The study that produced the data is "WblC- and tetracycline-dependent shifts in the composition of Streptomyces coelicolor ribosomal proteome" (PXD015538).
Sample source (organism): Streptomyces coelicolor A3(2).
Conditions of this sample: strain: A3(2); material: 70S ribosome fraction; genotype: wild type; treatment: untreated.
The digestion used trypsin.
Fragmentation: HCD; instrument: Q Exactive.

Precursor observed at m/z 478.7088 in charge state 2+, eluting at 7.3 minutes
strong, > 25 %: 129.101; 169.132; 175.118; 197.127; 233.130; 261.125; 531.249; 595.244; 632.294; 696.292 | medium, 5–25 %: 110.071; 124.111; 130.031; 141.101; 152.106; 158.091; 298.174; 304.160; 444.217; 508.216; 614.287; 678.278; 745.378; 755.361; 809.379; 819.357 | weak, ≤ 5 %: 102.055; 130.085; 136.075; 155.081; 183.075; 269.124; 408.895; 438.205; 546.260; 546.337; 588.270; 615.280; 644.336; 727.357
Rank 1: M[Oxidation]LTSGM[Oxidation]ER (0.99)
PTMs: oxidation on M1 and oxidation on M6 | Elemental formula: C36H65N11O15S2 | Calculated monoisotopic mass: 955.4103 Da | Precursor error: -7.6 ppm | Bonds covered: 6 of 7 | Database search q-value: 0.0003 | Source protein: Small ribosomal subunit protein uS3 (rpsC, Q9L0D4) | Taxon: Streptomyces coelicolor
Peaks accounted for:
mz,ion
233.130,a2
632.294,y6-CH4SO
696.292,y6
197.127,b2-CH4SO
531.249,y5-CH4SO
175.118,y1
261.125,b2
595.244,y5
444.217,y4-CH4SO
745.378,y7-CH4SO
809.379,y7
508.216,y4
304.160,y2
158.091,y1-NH3
298.174,b3-CH4SO
678.278,y6-H2O
102.055,imm(E)